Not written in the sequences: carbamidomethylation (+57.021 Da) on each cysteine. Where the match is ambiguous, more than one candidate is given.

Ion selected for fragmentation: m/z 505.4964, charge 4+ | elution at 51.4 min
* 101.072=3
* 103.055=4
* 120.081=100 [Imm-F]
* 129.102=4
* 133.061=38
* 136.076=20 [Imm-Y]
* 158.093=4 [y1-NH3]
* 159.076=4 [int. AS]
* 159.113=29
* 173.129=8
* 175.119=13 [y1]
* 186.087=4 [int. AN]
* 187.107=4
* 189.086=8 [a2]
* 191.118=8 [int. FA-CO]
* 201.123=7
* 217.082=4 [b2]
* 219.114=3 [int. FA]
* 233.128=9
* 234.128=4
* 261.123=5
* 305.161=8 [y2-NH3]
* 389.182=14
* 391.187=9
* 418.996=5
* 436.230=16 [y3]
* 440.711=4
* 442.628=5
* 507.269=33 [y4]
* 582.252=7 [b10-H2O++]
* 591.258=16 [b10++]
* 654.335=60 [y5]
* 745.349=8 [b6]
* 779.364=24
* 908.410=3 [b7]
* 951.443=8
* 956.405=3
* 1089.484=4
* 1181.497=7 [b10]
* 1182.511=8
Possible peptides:
  SEKREDYASDAIFANFR (confidence 0.99)
Calculated mass: 2017.9494 Da
Precursor mass error: +3.5 ppm
Matched intensity: 62%
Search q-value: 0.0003
Observed mass: 2017.956 Da

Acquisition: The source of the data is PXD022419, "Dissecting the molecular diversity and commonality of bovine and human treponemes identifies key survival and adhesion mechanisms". Sample details: material: cell pellet. Digestion of the proteins employed trypsin. Spectra were acquired on Q Exactive.